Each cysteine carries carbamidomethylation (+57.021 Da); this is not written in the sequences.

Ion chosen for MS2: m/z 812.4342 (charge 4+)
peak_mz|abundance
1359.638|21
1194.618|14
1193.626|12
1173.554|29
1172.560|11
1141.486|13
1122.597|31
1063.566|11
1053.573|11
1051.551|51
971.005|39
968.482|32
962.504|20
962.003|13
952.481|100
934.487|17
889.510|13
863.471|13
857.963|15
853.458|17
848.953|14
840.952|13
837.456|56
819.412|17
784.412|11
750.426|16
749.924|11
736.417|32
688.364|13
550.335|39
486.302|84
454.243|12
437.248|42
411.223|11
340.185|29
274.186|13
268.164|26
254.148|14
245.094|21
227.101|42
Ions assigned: y2+ +VR = 274.186, y3+ +Y = 437.248, y4+ +L = 550.335, y5+ +W = 736.417, y6+ +T = 837.456, y7+ +D = 952.481, y8+ +V = 1051.551, y9+ +A = 1122.597, y10+ +A = 1193.626, b16++ = 857.963, b18++ +PE = 971.005, y19-NH3++ = 1063.566, b16-H2O++ = 848.953, b18-H2O++ = 962.003, b18-NH3++ = 962.504, int PE = 227.101, int PM(+15.99) = 245.094, int LPE = 340.185, int PELA = 411.223
Rank 1: ESPM(+15.99)PAIHKPPISLSLPELAAVDTWLYVR (90%)
Mods: oxidation on M4
Elemental formula: C150H236N36O42S
Theoretical neutral mass: 3245.7159 Da
Precursor error: -2.5 ppm
Explained intensity: 59%
Backbone bonds with an ion: 11 of 28
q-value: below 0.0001
Protein: Putative dihem cytochrome c (NITMOv2_3642, A0A0K2GGR8)
Observed mass: 3245.708 Da

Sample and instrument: This sample is of Nitrospira moscoviensis origin. The sample: run type: fraction series; strain: M-1; genome: NZ_CP011801.1; material: cells; medium: NOB mineral salts medium with nitrite; setting: membrane bioreactor, steady state; extract: soluble protein fraction, high pH reversed-phase fractionated; fraction: high pH fraction 8. The peptides result from digestion with trypsin. Spectra from Q Exactive.